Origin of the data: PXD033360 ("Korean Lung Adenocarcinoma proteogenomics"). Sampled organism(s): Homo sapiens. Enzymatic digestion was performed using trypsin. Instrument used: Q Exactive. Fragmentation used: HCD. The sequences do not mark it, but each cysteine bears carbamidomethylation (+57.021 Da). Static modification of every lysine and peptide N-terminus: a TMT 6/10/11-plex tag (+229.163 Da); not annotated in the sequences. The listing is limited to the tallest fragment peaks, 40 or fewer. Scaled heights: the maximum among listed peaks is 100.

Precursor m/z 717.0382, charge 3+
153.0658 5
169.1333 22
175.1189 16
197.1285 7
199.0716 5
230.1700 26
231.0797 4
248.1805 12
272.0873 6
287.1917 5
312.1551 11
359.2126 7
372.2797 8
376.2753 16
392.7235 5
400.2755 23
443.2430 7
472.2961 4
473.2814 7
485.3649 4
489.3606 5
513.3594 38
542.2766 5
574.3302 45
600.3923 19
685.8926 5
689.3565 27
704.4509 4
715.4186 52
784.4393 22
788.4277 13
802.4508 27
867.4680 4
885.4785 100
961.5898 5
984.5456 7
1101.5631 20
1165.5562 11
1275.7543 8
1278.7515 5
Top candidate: GLLSDSM[+15.9949]TDVPVDTGVAAR [high]
Mods: oxidation on M7; Monoisotopic mass: 2148.0935 Da; Error: -0.4 ppm; Backbone bonds with an ion: 13 of 18; Source protein: Tumor protein D54 (TPD52L2, O43399); Protein's organism: Homo sapiens; Observed mass: 2148.093 Da
Annotated peaks: 169.1333 [int. VP-CO] | 175.1189 [y1] | 197.1285 [int. VP] | 230.1700 [whole tag] | 287.1917 [b1] | 312.1551 [int. DVP] | 372.2797 [a2] | 400.2755 [b2] | 443.2430 [y9^2] | 473.2814 [y5] | 485.3649 [a3] | 513.3594 [b3] | 574.3302 [y6] | 600.3923 [b4] | 689.3565 [y7] | 715.4186 [b5] | 784.4393 [b6-H2O] | 788.4277 [y8] | 802.4508 [b6] | 867.4680 [y9-H2O] | 885.4785 [y9] | 984.5456 [y10] | 1101.5631 [b9-CH4SO] | 1165.5562 [b9]